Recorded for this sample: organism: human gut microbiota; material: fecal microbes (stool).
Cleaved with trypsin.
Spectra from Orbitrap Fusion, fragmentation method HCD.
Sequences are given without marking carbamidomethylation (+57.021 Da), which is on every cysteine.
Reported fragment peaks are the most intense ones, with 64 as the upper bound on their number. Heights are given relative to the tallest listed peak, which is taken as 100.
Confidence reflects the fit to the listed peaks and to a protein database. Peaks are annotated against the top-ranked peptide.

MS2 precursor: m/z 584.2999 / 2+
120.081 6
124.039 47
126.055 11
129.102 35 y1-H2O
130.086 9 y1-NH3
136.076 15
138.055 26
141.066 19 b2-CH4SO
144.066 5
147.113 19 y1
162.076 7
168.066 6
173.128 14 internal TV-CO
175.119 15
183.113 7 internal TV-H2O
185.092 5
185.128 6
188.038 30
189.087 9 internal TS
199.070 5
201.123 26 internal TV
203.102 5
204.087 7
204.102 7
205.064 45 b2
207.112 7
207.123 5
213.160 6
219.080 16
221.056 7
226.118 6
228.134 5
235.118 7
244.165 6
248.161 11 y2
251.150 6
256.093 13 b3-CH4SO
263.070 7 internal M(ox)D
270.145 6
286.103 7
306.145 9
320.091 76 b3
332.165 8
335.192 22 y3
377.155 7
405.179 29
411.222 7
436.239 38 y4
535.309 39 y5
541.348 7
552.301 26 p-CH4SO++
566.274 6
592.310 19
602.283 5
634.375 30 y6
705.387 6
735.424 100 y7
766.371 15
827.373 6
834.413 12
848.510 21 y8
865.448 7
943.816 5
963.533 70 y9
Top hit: GM(ox)DITVVTSTK
Chance of being right: 99%
Close rivals: none
Mass error: -0.0 ppm; Intensity explained: 59%; Bonds covered: 9 of 10; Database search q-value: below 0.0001; Precursor neutral mass: 1166.585 Da; Order not shown by the fragments: G1-M2